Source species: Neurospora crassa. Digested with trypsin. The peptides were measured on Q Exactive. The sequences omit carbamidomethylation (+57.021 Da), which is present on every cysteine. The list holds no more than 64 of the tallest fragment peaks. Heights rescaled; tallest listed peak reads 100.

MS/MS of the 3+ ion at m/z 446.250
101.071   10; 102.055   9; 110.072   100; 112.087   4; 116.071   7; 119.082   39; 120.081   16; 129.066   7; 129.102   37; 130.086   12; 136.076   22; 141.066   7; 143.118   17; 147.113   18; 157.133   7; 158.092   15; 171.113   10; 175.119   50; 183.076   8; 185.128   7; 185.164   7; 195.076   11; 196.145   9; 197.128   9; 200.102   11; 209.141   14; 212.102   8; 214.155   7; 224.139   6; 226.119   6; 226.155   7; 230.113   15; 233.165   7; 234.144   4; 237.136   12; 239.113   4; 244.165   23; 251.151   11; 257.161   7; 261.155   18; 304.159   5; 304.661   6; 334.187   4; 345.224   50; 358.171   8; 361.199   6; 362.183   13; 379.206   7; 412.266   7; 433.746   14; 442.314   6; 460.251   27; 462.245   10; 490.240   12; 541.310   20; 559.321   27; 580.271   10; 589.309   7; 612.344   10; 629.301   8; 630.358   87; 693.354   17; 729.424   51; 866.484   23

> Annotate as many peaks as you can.
y1 at 175.119; y3 at 345.224; y4 at 460.251; y5 at 559.321; y6 at 630.358; y7 at 729.424; y8 at 866.484; y8++ at 433.746; b2 at 230.113; b3 at 358.171; b5++ at 304.661; y1-NH3 at 158.092; y2-NH3 at 257.161; y5-H2O at 541.310; y6-H2O at 612.344; b2-H2O at 212.102; VA-CO internal at 143.118; VA internal at 171.113; HV-CO internal at 209.141; HV internal at 237.136; LH internal at 251.151; QLH internal at 379.206; Imm-Q at 101.071; Imm-H at 110.072; Imm-R-NH3 at 112.087

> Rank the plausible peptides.
TQQLHVAVDAVR, confident, 99%

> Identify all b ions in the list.
b2, b3 and b5.